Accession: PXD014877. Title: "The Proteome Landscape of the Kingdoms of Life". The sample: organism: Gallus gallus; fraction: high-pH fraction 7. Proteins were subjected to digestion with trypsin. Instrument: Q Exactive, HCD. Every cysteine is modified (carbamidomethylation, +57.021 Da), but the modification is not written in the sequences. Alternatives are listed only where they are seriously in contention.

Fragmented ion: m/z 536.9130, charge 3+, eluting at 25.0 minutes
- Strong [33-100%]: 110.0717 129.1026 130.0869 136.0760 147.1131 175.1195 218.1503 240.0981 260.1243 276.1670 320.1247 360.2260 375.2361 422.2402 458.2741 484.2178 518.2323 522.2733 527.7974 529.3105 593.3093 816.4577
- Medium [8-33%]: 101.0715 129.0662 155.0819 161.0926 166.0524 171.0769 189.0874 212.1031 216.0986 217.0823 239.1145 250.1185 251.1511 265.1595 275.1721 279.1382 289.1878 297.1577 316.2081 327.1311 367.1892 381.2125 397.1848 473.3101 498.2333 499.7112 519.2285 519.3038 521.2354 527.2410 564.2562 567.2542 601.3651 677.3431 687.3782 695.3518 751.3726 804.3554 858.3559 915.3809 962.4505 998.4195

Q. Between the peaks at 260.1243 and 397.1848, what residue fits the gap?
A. The peaks are 137.0605 apart, matching histidine (H) with residue mass 137.0589.

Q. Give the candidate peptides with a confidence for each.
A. TSAHTSTGDGTAM(+15.99)VTR [secure, 99%]

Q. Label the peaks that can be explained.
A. y1+ (175.1195), y2+ (276.1670), y3+ (375.2361), y4+ (522.2733), y5+ (593.3093), y5++ (297.1577), y7+ (751.3726), b2+ (189.0874), b3+ (260.1243), b4+ (397.1848), b5+ (498.2333), b9+ (858.3559), b10+ (915.3809), y4-CH4SO+ (458.2741), y5-CH4SO+ (529.3105), y5-CH4SO++ (265.1595), y7-CH4SO+ (687.3782), y7-H2O++ (367.1892), b2-H2O+ (171.0769), b6-H2O+ (567.2542), b11-H2O+ (998.4195), b11-H2O++ (499.7112), a2+ (161.0926), Imm-H (110.0717)

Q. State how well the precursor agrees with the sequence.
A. By calculation the m/z is 536.9143, which means an error of -2.3 ppm.